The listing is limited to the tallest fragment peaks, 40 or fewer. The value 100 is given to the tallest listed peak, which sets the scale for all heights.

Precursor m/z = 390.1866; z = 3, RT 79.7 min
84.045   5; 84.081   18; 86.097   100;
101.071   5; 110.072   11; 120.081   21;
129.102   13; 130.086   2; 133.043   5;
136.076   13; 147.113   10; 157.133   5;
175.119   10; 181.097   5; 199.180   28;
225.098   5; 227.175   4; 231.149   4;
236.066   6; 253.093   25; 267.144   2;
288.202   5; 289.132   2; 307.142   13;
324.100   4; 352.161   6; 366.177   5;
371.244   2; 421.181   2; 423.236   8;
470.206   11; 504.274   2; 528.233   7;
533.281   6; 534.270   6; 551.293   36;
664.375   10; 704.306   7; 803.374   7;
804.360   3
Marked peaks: 147.113 is y1 +K, 307.142 is y2 +C[+57.0215], 470.206 is y3 +Y, 704.306 is y5 +SF, 803.374 is y6 +V, 528.233 is y8^2 +DH, 366.177 is b3 +IDH, 129.102 is y1-18, 130.086 is y1-17, 289.132 is y2-18, 534.270 is b5-18, 225.098 is internal DH-28, 253.093 is internal DH, 324.100 is internal YC[+57.0215], 352.161 is internal DHV, 84.081 is immonium K-17, 86.097 is immonium L/I, 110.072 is immonium H, 120.081 is immonium F, 133.043 is immonium C(cam), 136.076 is immonium Y
Leading candidate: IDHVSFYC[+57.0215]K 99%
Modifications: carbamidomethylation on C8; Monoisotopic mass: 1167.5383 Da; Error: -0.3 ppm; Cleavages seen: 6 of 8; Order not fixed by the main ion series: D2-H3, S5-F6

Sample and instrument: The sample comes from Homo sapiens. Conditions of this sample: material: peripheral blood mononuclear cell nuclear extract; treatment: none (nuclear proteome); extract: nuclear extract, FASP digest; method: label-free, UPS2 spike-in. The fragments were produced by HCD.